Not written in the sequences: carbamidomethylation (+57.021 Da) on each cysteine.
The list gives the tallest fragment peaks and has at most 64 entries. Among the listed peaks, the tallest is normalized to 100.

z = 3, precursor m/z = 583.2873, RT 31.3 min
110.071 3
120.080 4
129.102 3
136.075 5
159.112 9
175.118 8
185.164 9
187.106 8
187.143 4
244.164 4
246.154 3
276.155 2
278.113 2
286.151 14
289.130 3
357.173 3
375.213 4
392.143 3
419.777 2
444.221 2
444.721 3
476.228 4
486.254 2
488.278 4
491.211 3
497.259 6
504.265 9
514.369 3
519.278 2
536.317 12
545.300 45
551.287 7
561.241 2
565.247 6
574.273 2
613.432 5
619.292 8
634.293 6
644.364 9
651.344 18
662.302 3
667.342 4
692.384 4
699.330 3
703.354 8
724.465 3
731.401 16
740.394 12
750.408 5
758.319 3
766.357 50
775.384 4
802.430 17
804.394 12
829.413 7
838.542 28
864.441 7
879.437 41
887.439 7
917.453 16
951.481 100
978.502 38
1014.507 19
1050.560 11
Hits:
1) VDALGDYPDASVGLEAR, probability 0.99
Formula: C75H118N20O28 | Backbone bonds with an ion: 9 of 16 | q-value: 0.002 | Measured neutral mass: 1746.840 Da | Stretches of unproven order: V1-Y7, L14-E15
Assignments: y1+ (175.12) | y2+ (246.15) | y4+ (488.28) | y5+ (545.30) | y6+ (644.36) | y7+ (731.40) | y8+ (802.43) | y9+ (917.45) | y10+ (1014.51) | a2+ (187.11) | internal DALG (357.17) | imm Y (136.08)

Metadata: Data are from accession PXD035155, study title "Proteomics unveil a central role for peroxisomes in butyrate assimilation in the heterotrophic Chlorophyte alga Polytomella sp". Sample organism: Polytomella sp. SAG 198.80. The study asks which metabolic pathways let the non-photosynthetic green alga Polytomella sp. assimilate butyrate, a volatile fatty acid found in dark fermentation effluents. Cells were grown on acetate or butyrate at 1 gC/L, sampled in exponential phase and compared by label-free quantitative proteomics, with three biological replicates per carbon source. Sample details: strain: SAG 198.80; material: cells; medium: HAP medium with acetate (1 gC/L); time: exponential growth phase. The protein sample was treated with trypsin for digestion. Which instrument? Q Exactive HF.